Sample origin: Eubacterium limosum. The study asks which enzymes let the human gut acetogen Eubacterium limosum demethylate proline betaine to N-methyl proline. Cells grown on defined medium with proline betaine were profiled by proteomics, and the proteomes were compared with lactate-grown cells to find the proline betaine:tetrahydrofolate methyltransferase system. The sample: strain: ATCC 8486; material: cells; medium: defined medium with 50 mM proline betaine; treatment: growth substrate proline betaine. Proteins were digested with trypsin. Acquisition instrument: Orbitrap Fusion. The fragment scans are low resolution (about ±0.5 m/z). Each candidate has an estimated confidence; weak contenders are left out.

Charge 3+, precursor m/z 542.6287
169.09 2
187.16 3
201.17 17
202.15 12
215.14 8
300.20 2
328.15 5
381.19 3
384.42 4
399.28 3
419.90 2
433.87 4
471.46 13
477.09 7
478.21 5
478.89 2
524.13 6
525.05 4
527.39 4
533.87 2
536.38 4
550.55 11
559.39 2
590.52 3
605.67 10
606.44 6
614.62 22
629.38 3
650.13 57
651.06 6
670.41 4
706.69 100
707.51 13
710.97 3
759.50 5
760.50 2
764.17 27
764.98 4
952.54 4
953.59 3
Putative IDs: {"VDIAQFPLLMHVDK": "99%"}
Theoretical neutral mass: 1624.8647 Da
Mass error: -0.3 ppm
Share of listed intensity explained: 72%
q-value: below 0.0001
Protein match: Glycerol-3-phosphate dehydrogenase (B2M23_14285, A0AAC9QVA1)
Protein positions: 313-326
Organism: Eubacterium limosum
Measured neutral mass: 1624.864 Da
Order taken from the database: P7-L9, M10-K14
Ion assignments: {"706.69": "y12++", "650.13": "y11++", "764.17": "y13++", "614.62": "y10++", "471.46": "y12+++", "550.55": "y9++", "605.67": "y10-H2O++ or y10-NH3++", "215.14": "b2+", "477.09": "y8++", "328.15": "b3+", "527.39": "b5+", "952.54": "y8+", "399.28": "b4+", "187.16": "a2+", "953.59": "y8+ M+1", "381.19": "b4-H2O+", "629.38": "y5+", "300.20": "a3+"}